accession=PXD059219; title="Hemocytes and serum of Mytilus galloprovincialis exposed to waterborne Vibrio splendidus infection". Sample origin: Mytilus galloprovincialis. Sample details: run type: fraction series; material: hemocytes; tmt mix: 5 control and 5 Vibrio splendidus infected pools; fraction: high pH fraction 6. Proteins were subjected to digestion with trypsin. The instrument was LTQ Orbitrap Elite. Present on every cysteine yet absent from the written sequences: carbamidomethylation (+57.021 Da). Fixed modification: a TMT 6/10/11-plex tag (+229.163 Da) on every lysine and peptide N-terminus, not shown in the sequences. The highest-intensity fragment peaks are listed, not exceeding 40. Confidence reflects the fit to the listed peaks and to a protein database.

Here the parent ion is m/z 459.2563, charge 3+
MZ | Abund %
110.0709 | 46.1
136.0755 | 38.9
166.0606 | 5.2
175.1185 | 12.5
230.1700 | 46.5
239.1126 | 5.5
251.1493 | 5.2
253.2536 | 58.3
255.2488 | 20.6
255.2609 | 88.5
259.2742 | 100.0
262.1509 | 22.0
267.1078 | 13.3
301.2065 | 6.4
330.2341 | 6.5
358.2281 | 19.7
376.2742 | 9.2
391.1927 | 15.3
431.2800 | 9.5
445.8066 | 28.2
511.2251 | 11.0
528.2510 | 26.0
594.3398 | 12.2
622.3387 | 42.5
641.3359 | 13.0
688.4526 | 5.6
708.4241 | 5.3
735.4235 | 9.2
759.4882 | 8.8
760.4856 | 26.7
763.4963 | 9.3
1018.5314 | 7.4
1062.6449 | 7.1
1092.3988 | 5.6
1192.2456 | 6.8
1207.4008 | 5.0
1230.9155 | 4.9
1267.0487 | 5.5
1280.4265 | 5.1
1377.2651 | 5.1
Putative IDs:
#1 QTYLIHESR	99%
Mods: only the fixed ones | Formula: C58[13C]4H99N16[15N]O18 | Precursor error: +0.9 ppm | Matched intensity: 43% | Bonds covered: 7 of 8 | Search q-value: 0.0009 | Measured neutral mass: 1374.747 Da | Order not fixed by the main ion series: T2-Y3
Fragment annotation: 110.0709 immonium H | 136.0755 immonium Y | 175.1185 y1 | 230.1700 tag ion | 262.1509 y2 | 330.2341 a1 | 358.2281 b1 | 391.1927 y3 | 431.2800 a2 | 511.2251 y4-NH3 | 528.2510 y4 | 594.3398 a3 | 622.3387 b3 | 641.3359 y5 | 735.4235 b4 | 1018.5314 y8